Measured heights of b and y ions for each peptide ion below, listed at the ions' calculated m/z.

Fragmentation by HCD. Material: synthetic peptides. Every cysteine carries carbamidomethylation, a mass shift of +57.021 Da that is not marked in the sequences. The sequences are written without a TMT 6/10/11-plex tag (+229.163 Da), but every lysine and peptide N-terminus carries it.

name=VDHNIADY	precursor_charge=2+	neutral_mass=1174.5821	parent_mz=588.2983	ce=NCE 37
m/z|相対強度|帰属
182.081|6|y1
297.108|2|y2
329.239|2|b1
348.187|100|b4++
404.729|6|b5++
440.248|2|b6++
444.266|27|b2
497.761|2|b7++
581.324|39|b3
695.367|16|b4
808.451|2|b5
847.358|1|y7

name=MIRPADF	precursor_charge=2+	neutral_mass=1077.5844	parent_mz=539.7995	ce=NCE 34
m/z|相対強度|帰属
166.086|7|y1
281.113|8|y2
361.211|9|b1
399.747|6|b5++
449.203|7|y4
457.260|100|b6++
474.295|8|b2
630.396|4|b3
718.388|4|y6
727.449|2|b4

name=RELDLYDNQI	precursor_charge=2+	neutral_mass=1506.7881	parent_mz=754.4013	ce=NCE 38
m/z|相対強度|帰属
132.102|4|y1
260.160|4|y2
386.271|6|b1
428.758|14|b5++
510.290|15|b6++
515.314|5|b2
567.803|100|b7++
624.825|33|b8++
628.398|4|b3
688.854|14|b9++
743.425|41|b4
856.509|10|b5
1019.572|6|b6
1134.599|15|b7
1248.642|8|b8

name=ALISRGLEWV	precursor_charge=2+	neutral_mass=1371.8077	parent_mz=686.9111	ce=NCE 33
m/z|相対強度|帰属
118.086|2|y1
301.207|29|b1
304.166|22|y2
385.758|18|b5++
414.291|20|b2
433.208|2|y3
470.811|6|b7++
527.375|14|b3
535.332|100|b8++
628.372|51|b9++
759.415|2|y6
770.509|4|b5
846.447|10|y7
940.614|2|b7
959.531|10|y8
1069.657|8|b8
1072.615|18|y9

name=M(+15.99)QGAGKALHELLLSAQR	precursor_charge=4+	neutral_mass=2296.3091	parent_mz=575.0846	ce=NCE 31
m/z|相対強度|帰属
175.119|2|y1
374.215|3|y3
456.932|14|b9+++
461.247|14|y4
499.946|34|b10+++
524.305|2|b6++
533.804|4|y9++
537.641|24|b11+++
559.823|14|b7++
574.331|19|y5
575.336|100|b12+++
613.031|2|b13+++
616.365|14|b8++
684.895|4|b9++
687.415|15|y6
749.416|2|b10++
800.499|11|y7
929.541|7|y8
1066.600|1|y9

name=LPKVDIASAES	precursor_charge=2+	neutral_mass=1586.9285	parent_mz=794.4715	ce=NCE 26
m/z|相対強度|帰属
235.092|2|y2
343.254|44|b1
393.162|2|y4
464.199|1|y5
506.334|90|b5++
562.876|16|b6++
577.283|3|y6
598.394|34|b7++
623.348|4|y10++
641.910|28|b8++
677.429|41|b9++
741.950|100|b10++
797.565|1|b3
1011.660|4|b5
1124.744|2|b6
1195.781|2|b7
1245.689|16|y10

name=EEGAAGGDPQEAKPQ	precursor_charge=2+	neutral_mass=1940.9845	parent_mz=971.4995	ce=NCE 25
m/z|相対強度|帰属
244.129|4|y2
359.213|5|b1
488.255|8|b2
545.277|2|b3
601.387|6|y3
616.314|6|b4
672.424|8|y4
687.351|8|b5
744.373|2|b6
801.467|2|y5
849.939|100|b13++
898.465|3|b14++
916.421|75|b8
1026.578|61|y7
1198.627|1|y9
1255.648|4|y10
1270.575|4|b11
1326.685|3|y11
1341.612|3|b12

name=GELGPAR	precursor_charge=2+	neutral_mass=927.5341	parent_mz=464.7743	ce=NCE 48
m/z|相対強度|帰属
175.119|100|y1
287.192|15|b1
343.209|7|y3
400.230|14|y4
416.234|84|b2
513.314|21|y5
529.318|36|b3
586.340|87|b4
642.357|3|y6
683.393|3|b5

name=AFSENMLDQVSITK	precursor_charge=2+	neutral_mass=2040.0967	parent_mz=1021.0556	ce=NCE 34
m/z|相対強度|帰属
301.207|75|b1
376.276|91|y1
448.276|53|b2
477.323|100|y2
535.308|25|b3
590.407|28|y3
664.350|38|b4
677.440|82|y4
776.508|23|y5
778.393|37|b5
904.567|46|y6
909.434|34|b6
1019.593|24|y7
1022.518|24|b7
1132.677|15|y8
1137.545|52|b8
1263.718|7|y9
1265.603|18|b9
1364.672|14|b10
1377.761|8|y10
1451.704|5|b11
1506.803|2|y11
1564.788|2|b12
1593.836|3|y12
1665.836|1|b13
1740.904|2|y13

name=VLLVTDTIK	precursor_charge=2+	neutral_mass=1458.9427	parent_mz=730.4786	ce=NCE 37
m/z|相対強度|帰属
329.239|32|b1
376.276|100|y1
442.323|27|b2
489.360|24|y2
555.407|29|b3
590.407|22|y3
654.475|15|b4
806.482|20|y5
870.550|13|b6
905.551|13|y6
971.597|8|b7
1084.682|9|b8
1131.719|13|y8

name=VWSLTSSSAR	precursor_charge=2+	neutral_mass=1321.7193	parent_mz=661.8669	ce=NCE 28
m/z|相対強度|帰属
175.119|38|y1
246.156|4|y2
329.239|100|b1
333.188|3|y3
420.220|3|y4
507.252|6|y5
515.318|20|b2
602.350|16|b3
608.300|13|y6
715.434|16|b4
721.384|9|y7
808.416|25|y8
816.482|12|b5
903.514|8|b6
990.546|6|b7
994.495|64|y9
1077.578|7|b8
1148.615|9|b9